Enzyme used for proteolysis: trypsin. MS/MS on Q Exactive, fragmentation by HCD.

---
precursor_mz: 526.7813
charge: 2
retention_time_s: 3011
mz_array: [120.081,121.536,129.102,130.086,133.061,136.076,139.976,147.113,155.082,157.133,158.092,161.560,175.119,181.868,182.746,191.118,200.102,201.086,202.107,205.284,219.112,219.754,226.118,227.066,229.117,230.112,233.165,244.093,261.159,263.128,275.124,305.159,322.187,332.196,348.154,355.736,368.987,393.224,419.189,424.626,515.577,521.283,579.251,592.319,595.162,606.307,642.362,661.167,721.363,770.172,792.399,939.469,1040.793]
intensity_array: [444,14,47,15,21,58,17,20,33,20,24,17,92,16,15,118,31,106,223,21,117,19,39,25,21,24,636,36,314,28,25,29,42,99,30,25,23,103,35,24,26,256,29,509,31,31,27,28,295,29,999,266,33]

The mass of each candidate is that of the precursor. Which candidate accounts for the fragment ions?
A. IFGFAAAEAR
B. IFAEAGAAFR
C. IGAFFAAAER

Option: B; peptide: IFAEAGAAFR. b and y ions with a match: 4 for A, 10 for B and 2 for C.

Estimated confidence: very high, 99%
Identified fragments:
175.119,y(1)
322.187,y(2)
393.224,y(3)
521.283,y(5)
592.319,y(6)
721.363,y(7)
792.399,y(8)
939.469,y(9)
261.159,b(2)
332.196,b(3)
158.092,y(1)-17
305.159,y(2)-17
233.165,a(2)
191.118,int FA-28
200.102,int AGA
201.086,int AE
219.112,int FA
348.154,int FAE
419.189,int FAEA
120.081,imm F